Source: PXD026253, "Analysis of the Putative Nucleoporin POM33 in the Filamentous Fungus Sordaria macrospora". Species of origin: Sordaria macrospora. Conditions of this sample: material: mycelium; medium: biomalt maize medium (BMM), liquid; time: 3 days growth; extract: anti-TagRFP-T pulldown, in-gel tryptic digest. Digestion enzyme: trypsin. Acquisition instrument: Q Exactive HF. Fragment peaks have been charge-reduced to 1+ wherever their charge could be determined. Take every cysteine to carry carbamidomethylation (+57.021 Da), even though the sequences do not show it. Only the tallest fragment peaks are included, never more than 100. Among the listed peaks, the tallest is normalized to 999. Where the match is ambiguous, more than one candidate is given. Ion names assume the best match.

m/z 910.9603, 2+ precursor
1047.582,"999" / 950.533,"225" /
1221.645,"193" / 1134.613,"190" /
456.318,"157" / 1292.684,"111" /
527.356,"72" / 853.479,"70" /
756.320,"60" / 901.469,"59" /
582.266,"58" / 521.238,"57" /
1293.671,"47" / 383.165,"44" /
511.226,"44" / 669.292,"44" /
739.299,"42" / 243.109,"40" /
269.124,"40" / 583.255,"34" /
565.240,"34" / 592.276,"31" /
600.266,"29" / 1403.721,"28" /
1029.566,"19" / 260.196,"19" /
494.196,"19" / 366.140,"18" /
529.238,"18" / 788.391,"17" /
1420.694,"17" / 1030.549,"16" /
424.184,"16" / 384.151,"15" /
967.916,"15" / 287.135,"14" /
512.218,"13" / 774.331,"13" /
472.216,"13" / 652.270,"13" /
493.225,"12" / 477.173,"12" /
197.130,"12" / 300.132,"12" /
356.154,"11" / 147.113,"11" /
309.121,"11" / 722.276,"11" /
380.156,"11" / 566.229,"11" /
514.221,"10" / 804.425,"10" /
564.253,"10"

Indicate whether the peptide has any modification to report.
No modification to report.

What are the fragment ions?
147.113 -> y1 +K, 260.196 -> y2 +I, 456.318 -> y4 +PV, 527.356 -> y5 +A, 853.479 -> y8 +PND, 950.533 -> y9 +P, 1047.582 -> y10 +P, 1134.613 -> y11 +S, 1221.645 -> y12 +S, 1292.684 -> y13 +A, 243.109 -> b3 +GGQ, 300.132 -> b4 +G, 529.238 -> b6 +TQ, 600.266 -> b7 +A, 774.331 -> b9 +SS, 1029.566 -> y10-18, 1030.549 -> y10-17, 1403.721 -> y14-17, 383.165 -> b5-18, 384.151 -> b5-17, 511.226 -> b6-18, 582.266 -> b7-18, 669.292 -> b8-18, 756.320 -> b9-18, 197.130 -> internal PV, 269.124 -> internal QGT-18, 287.135 -> internal QGT, 424.184 -> internal PPND, 521.238 -> internal PPPND, 592.276 -> internal PPPNDA

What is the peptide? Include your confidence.
GGQGTQASSPPPNDAPVIK
Probability: 0.99

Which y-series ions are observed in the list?
y1, y2, y4, y5, y8, y9, y10, y11, y12 and y13.